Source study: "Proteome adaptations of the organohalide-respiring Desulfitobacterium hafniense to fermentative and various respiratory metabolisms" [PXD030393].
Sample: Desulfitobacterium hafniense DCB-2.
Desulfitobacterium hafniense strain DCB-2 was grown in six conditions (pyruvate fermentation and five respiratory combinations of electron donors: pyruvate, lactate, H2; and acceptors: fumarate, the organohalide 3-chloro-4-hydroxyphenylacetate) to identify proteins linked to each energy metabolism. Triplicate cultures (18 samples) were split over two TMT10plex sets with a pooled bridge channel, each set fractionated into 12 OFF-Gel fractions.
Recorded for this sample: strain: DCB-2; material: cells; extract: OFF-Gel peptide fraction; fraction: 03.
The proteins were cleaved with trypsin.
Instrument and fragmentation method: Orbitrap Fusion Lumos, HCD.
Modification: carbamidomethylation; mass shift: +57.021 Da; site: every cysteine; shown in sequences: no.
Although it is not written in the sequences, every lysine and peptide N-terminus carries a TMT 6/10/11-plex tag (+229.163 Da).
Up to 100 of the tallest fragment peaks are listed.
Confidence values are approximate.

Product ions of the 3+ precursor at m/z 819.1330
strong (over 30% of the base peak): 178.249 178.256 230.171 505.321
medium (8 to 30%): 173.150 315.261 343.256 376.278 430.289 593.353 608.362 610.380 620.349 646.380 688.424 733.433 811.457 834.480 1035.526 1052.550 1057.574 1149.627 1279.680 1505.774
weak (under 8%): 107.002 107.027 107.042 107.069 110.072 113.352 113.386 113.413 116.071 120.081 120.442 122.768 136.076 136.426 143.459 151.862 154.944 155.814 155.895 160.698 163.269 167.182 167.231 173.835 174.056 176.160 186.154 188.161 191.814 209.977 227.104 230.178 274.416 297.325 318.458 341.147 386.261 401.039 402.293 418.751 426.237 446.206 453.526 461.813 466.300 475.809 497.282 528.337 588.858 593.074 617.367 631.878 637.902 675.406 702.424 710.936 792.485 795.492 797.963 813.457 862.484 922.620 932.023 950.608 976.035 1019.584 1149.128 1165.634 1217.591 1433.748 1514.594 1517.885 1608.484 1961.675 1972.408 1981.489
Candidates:
- ISYKPEGGIW[+31.9898]TIDEK (prob. 0.90)
Matched intensity: 51%
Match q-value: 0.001
Source protein: Thiamine-binding protein domain-containing protein (Dhaf_0876, B8FX53)
Residues: 78-92
Taxon: Desulfitobacterium hafniense
Precursor neutral mass: 2454.377 Da
Order not shown by the fragments: P5-E6
Matched peaks: 230.17 [cleaved tag], 505.32 [y2+], 376.28 [y1+], 620.35 [y3+], 343.26 [b1+], 430.29 [b2+], 315.26 [a1+], 1035.53 [y6-NH3+], 593.35 [b3+], 733.43 [y4+], 1505.77 [y11+], 811.46 [b10++], 1279.68 [y9+], 834.48 [y5+], 1052.55 [y6+], 608.36 [b7-H2O++], 922.62 [a4+], 976.04 [b13++], 588.86 [b6++], 950.61 [b4+], 813.46 [precursor-NH3+++], 617.37 [b7++], 475.81 [b4++], 341.15 [int. PEGG], 932.02 [y12++], 136.08 [Y immonium], 702.42 [b9++], 1165.63 [y7+], 446.21 [int. GGIW[+31.9898]], 402.29 [a2+]